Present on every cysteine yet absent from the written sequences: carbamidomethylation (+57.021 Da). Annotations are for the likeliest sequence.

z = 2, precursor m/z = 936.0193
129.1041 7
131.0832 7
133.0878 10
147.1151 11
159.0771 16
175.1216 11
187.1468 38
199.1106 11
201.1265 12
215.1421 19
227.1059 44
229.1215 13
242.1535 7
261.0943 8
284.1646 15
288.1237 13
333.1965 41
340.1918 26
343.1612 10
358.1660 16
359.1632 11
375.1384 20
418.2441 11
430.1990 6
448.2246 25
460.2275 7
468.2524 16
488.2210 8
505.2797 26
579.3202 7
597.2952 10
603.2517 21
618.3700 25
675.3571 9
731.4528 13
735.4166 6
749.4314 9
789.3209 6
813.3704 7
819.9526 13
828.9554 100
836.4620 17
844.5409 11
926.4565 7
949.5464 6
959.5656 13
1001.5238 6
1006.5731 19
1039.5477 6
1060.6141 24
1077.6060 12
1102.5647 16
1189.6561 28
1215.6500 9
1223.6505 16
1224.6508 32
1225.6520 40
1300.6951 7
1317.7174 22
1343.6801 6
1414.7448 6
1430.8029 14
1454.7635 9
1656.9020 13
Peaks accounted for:
175.1216	y1
187.1468	a2
215.1421	b2
340.1918	int LPE
359.1632	int QET
418.2441	y4
468.2524	int PELQ
505.2797	y5
597.2952	int PELQE
618.3700	y6
731.4528	y7
819.9526	y15-H2O++
828.9554	y15++
844.5409	y8
959.5656	y9
1060.6141	y10
1189.6561	y11
1300.6951	y12-NH3
1317.7174	y12
1430.8029	y13
1656.9020	y15
Hits:
1. TLPELQETDLIISGSVR, tentative
2. TIPELQETDLIISGSVR, speculative
Mass alone cannot separate the I and L versions.
Precursor neutral mass: 1870.024 Da

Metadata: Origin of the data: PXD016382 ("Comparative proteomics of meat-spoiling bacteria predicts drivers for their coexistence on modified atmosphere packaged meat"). The sample: material: bacterial cells; medium: meat simulation medium; time: exponential growth phase. The proteins were cleaved with trypsin. How were the spectra acquired? On Q Exactive HF-X, using HCD.